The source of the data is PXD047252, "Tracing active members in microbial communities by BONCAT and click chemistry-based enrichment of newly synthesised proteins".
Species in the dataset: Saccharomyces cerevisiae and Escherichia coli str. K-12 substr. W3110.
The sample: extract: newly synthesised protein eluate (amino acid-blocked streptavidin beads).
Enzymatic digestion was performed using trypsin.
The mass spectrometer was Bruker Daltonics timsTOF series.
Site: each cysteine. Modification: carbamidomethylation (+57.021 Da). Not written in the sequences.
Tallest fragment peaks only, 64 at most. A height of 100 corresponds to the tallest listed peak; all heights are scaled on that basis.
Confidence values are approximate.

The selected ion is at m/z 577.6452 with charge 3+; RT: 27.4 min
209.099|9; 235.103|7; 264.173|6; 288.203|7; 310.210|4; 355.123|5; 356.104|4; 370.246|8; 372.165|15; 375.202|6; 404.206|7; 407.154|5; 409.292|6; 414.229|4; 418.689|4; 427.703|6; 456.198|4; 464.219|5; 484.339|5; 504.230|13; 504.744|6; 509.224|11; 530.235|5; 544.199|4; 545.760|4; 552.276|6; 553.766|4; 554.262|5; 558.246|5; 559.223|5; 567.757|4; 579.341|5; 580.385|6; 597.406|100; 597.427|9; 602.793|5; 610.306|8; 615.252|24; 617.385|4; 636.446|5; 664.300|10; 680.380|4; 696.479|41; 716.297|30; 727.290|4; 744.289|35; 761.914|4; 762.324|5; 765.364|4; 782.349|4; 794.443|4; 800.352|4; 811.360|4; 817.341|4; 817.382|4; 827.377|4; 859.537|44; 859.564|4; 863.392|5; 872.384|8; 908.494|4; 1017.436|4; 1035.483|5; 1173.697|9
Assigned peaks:
y2	288.203
y5	597.406
y6	696.479
y7	859.537
y10	1173.697
y12^2	680.380
y13^2	761.914
b3	372.165
b6	615.252
b7	744.289
b8	872.384
b10^2	567.757
y3-17	370.246
y5-17	580.385
b9-18	1017.436
b9-18^2	509.224
a7	716.297
internal VPL	310.210
internal YGEG	407.154
Candidate peptides: {"HAYGEGEKYVPLVLR": "99%"}
Modified residues: none
Molecular formula: C80H123N21O22
Calculated monoisotopic mass: 1729.9152 Da
Precursor error: -0.8 ppm
Intensity explained: 60%
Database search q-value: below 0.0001
Protein: N-methyl-L-tryptophan oxidase (solA, P58523)
Position in protein: 52-66
Precursor neutral mass: 1729.914 Da